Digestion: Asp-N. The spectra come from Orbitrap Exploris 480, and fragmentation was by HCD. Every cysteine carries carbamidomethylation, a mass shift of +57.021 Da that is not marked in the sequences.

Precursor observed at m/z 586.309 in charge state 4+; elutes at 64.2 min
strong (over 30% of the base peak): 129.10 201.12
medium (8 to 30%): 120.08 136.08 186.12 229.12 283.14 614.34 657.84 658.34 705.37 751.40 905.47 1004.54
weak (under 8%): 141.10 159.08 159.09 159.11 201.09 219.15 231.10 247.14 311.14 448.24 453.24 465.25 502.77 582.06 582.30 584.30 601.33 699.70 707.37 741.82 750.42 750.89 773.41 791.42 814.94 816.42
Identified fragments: 201.12 [a2], 136.08 [imm(Y)], 120.08 [imm(F)], 186.12 [int(GK)], 283.14 [int(FY-CO)], 705.37 [y18^3], 657.84 [y11^2], 229.12 [b2], 905.47 [y8], 751.40 [y13^2 isotope], 1004.54 [y9], 159.09 [imm(W)], 584.30 [y10^2], 750.89 [y13^2], 448.24 [y4], 791.42 [y7], 311.14 [int(FY)], 201.09 [y2-H2O], 502.77 [y9^2], 707.37 [y12^2], 231.10 [int(TE)], 582.06 [parent-NH3^4], 582.30 [b5-H2O], 814.94 [y14^2], 247.14 [int(VF)], 219.15 [int(VF-CO)], 465.25 [b8^2], 453.24 [y8^2]
Call: DLGKWNKSVFYVNTNKKTEA
Confidence in the match: 99%
Alternative assignments: none found
Mods: none